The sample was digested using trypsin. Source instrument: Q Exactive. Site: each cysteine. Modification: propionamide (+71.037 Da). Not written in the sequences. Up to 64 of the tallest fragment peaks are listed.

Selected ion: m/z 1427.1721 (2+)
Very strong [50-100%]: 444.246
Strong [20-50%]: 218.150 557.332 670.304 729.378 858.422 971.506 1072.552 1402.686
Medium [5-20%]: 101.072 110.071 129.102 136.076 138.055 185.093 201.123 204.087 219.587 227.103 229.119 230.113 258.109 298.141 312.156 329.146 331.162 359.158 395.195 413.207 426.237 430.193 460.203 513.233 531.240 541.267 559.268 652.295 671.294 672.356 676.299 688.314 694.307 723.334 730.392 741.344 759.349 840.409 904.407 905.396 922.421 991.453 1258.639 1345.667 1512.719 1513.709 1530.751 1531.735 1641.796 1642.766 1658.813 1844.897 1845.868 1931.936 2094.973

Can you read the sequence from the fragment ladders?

The neutral mass of the precursor (m/z 1427.1721, 2+) is 2852.330 Da.

Stepping through the y ions from the C-terminus, beginning from water plus a proton (19.018):
y2 218.150: +199.132 = tentatively A + K, order unknown
y4 444.246: +226.096 = tentatively E + P, order unknown
y5 557.332: +113.086 = L/I
y6 672.356: +115.024 = D
y7 729.378: +57.022 = G
y8 858.422: +129.044 = E
y9 971.506: +113.084 = L/I
y10 1072.552: +101.046 = T
y11 1258.639: +186.087 = W
y12 1345.667: +87.028 = S
y13 1402.686: +57.019 = G
y14 1530.751: +128.065 = Q
y15 1658.813: +128.062 = Q
y16 1844.897: +186.084 = W
y17 1931.936: +87.039 = S
MH+ exceeds the last y ion by 921.40, corresponding to a gap, not read here

b series, reading in from the N-terminus, initial value a proton (1.007):
b2 229.119: +228.112 = tentatively D + L/I, or E + V, or M + P, order unknown
b(n) 559.268: +330.149 = tentatively C(+71.04) + R, order unknown
b(n) 688.314: +129.046 = E
b(n) 759.349: +71.035 = A
b(n) 922.421: +163.072 = Y

Putting the steps together: {228.112}{330.149}EAYSWQQGSWTLEGDL{226.096}{199.132}. This is not a full sequence. L = Leu or Ile.

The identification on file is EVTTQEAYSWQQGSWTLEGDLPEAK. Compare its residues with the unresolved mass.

228.112 Da is EV, whose residues add up to 228.111.
330.149 Da is TTQ, whose residues add up to 330.154.
226.096 Da is PE, whose residues add up to 226.095.
199.132 Da is AK, whose residues add up to 199.132.
Whole peptide: calculated 2852.314 Da, measured 2852.330.

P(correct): 99%
Peaks accounted for: 101.072 -> imm. Q, 129.102 -> y1-H2O, 136.076 -> imm. Y, 201.123 -> a2, 218.150 -> y2, 227.103 -> PE internal, 229.119 -> b2, 230.113 -> TQ internal, 258.109 -> QE internal, 298.141 -> PEA internal, 312.156 -> b3-H2O, 329.146 -> QEA internal, 331.162 -> TTQ internal, 359.158 -> TQE internal, 413.207 -> b4-H2O, 426.237 -> y4-H2O, 430.193 -> TQEA internal, 444.246 -> y4, 460.203 -> TTQE internal, 541.267 -> b5-H2O, 557.332 -> y5, 559.268 -> b5, 670.304 -> b6-H2O, 671.294 -> b6-NH3, 672.356 -> y6, 688.314 -> b6, 729.378 -> y7, 741.344 -> b7-H2O, 759.349 -> b7, 840.409 -> y8-H2O, 858.422 -> y8, 904.407 -> b8-H2O, 905.396 -> b8-NH3, 922.421 -> b8, 971.506 -> y9, 991.453 -> b9-H2O, 1072.552 -> y10, 1258.639 -> y11, 1345.667 -> y12, 1402.686 -> y13, 1512.719 -> y14-H2O, 1513.709 -> y14-NH3, 1530.751 -> y14, 1641.796 -> y15-NH3, 1658.813 -> y15, 1844.897 -> y16, 1931.936 -> y17, 2094.973 -> y18